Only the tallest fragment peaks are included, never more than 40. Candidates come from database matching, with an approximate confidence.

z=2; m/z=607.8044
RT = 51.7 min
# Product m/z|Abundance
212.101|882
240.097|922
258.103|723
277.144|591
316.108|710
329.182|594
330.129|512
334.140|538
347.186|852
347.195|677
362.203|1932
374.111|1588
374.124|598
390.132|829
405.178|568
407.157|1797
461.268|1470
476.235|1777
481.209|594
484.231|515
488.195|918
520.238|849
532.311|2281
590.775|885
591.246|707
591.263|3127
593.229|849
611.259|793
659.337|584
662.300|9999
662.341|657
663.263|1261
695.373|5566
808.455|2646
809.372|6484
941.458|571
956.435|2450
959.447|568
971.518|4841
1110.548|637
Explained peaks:
  362.203 y3
  390.132 b3-NH3
  407.157 b3
  461.268 y4
  520.238 b4
  532.311 y5
  695.373 y6
  808.455 y7
  971.518 y8
Match: NEYLYAVSQK 0.99
Elemental formula: C55H83N13O18 | Theoretical neutral mass: 1213.5979 Da | Precursor mass error: -3.0 ppm | Intensity explained: 34% | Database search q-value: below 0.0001 | Protein's organism: Schizosaccharomyces pombe | Order taken from the database: N1-E2, S8-K10
Apparently also in the isolation window: EQFFADEEAK (2+, m/z 607.27): y3 347.195, b3 405.178, y4 476.235, y5 591.263, y6 662.300, y8 956.435

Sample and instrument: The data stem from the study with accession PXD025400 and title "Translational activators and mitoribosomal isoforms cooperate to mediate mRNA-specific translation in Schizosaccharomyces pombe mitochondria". In terms of species, the sample is from Schizosaccharomyces pombe 927. Anti-cMyc immunoprecipitation from mitochondria (Mg2+), short SDS-PAGE migration, Coomassie staining, in-gel trypsin digestion; nanoElute C18 Aurora column 100 min gradient, timsTOF Pro PASEF DDA, m/z 100-1700. The peptides result from digestion with trypsin. Instrument = timsTOF Pro.